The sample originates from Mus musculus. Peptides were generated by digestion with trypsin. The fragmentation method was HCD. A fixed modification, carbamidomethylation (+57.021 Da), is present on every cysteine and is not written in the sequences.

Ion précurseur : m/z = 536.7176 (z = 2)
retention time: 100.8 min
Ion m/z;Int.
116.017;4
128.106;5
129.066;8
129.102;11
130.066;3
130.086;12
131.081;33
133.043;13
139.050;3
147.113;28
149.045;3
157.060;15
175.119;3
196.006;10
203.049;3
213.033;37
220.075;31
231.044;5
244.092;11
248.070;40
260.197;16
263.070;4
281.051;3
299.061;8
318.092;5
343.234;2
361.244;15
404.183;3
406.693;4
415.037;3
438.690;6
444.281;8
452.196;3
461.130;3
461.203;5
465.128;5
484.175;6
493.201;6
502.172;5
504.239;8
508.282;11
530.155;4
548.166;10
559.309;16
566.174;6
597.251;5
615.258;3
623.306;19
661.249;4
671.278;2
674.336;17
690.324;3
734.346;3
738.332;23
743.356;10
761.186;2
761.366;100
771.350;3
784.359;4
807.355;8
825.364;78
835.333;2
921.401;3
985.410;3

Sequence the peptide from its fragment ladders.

Neutral precursor mass: 1071.421 Da, from m/z 536.7176 at charge 2+.

y ions: C-terminus first, starting mass water plus a proton (19.018):
y1 147.113: +128.095 = K
y2 260.197: +113.084 = L/I
y3 361.244: +101.047 = T
y4 508.282: +147.038 = M(+15.99)
y5 623.306: +115.024 = D
y6 738.332: +115.026 = D
y7 825.364: +87.032 = S
Delta (MH+ - last y): 247.06 = a gap consistent with C(+57.02) + S

That gives {247.06}SDDM(+15.99)TLK; these steps do not settle the rest. Each L may be isoleucine.

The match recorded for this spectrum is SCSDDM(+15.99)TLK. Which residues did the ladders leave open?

247.06 = SC(+57.02) (calculated 247.063)
Peptide mass: 1071.421 Da (calculated).

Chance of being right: 0.99
Fragment matches:
129.102: y1-H2O
130.086: y1-NH3
133.043: C(cam) immonium
147.113: y1
220.075: a2
248.070: b2
260.197: y2
263.070: internal DM(+15.99)
318.092: internal SDD
343.234: y3-H2O
361.244: y3
404.183: y7-H2O++
444.281: y4-CH4SO
461.203: y8-CH4SO++
465.128: internal SDDM(+15.99)
493.201: y8++
508.282: y4
559.309: y5-CH4SO
623.306: y5
674.336: y6-CH4SO
738.332: y6
761.366: y7-CH4SO
807.355: y7-H2O
825.364: y7
921.401: y8-CH4SO